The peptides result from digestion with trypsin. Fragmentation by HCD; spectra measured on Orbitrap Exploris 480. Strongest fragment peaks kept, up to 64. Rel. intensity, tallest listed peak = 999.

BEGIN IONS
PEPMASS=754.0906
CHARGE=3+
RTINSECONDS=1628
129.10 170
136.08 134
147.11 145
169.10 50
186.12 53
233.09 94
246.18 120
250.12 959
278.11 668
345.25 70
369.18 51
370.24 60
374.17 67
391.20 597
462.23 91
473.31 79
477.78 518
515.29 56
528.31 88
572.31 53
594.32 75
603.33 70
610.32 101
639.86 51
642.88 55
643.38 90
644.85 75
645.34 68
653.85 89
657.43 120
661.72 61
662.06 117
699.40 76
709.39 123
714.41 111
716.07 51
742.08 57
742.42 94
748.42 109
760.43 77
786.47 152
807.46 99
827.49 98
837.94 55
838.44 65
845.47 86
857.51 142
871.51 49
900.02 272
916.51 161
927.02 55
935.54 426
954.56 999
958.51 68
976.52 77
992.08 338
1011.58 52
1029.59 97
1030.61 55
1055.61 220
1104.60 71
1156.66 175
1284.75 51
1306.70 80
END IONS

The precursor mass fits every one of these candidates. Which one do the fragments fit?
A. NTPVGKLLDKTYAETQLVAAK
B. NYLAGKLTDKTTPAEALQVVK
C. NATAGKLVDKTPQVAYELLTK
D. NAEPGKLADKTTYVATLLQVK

Option B.

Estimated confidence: 99%
Assigned peaks:
y1	147.11
y2	246.18
y3	345.25
y4	473.31
y6	657.43
y7	786.47
y8	857.51
y9	954.56
y9 2+	477.78
y10	1055.61
y10 2+	528.31
y11	1156.66
y12	1284.75
y12 2+	642.88
y15 2+	807.46
y16 2+	871.51
y17 2+	900.02
y18 2+	935.54
y19 2+	992.08
y19 3+	661.72
y20 3+	716.07
b2	278.11
b3	391.20
b4	462.23
b7	760.43
b10	1104.60
b11 2+	603.33
b12	1306.70
b12 2+	653.85
b16 2+	837.94
b18 2+	958.51
y1-H2O	129.10
y18-NH3 2+	927.02
b3-NH3	374.17
b7-H2O	742.42
b11-H2O 2+	594.32
b12-H2O 2+	644.85
b12-NH3 2+	645.34
a2	250.12
parent-NH3 3+	748.42
int PA	169.10
int GK	186.12
int PAEA	369.18
int LAGK	370.24
int PAEALQ	610.32
Imm-Y	136.08
y19 3+ isotope	662.06
b16 2+ isotope	838.44